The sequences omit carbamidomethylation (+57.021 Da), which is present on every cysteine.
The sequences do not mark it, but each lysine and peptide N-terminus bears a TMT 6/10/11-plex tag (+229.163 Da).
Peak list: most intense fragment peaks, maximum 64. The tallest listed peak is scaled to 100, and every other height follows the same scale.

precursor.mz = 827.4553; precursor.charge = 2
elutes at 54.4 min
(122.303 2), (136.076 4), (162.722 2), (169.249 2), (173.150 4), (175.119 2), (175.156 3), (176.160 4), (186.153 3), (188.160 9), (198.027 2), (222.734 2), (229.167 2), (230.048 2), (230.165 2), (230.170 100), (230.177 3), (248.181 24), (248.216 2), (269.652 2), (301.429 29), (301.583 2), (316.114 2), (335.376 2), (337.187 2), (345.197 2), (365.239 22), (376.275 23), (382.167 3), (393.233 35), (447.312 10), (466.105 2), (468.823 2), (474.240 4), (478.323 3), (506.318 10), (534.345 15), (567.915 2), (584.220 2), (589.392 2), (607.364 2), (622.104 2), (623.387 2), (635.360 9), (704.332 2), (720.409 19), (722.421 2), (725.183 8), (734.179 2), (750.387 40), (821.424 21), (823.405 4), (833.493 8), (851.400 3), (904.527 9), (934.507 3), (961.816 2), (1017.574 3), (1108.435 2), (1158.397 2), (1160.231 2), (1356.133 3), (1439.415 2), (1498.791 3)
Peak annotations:
- y1, 376.275
- y2, 447.312
- y3, 534.345
- y5, 720.409
- y6, 833.493
- y7, 904.527
- b1, 393.233
- b2, 506.318
- b3, 635.360
- b4, 750.387
- b5, 821.424
- b6, 934.507
- a1, 365.239
- a2, 478.323
- a3, 607.364
- int. EDA, 316.114
- imm. Y, 136.076
- intact tag, 230.170
Top candidate: YIEDAIGESAK
Confidence: strong
Lower-ranked matches: none in contention
Monoisotopic mass: 1652.9027 Da; Precursor error: -4.0 ppm; Backbone bonds with an ion: 9 of 10; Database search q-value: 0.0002; Observed mass: 1652.896 Da

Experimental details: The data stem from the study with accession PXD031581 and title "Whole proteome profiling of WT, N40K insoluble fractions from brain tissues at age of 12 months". The sample was taken from Mus musculus. Sample details: run type: fraction series; material: hippocampus; time: 12 months of age; extract: RIPA-insoluble fraction (8 M urea, 2% SDS); tmt mix: wild type and N40K transgenic; fraction: 35. Protein cleavage by trypsin. The instrument was Q Exactive HF, and the fragmentation method was HCD.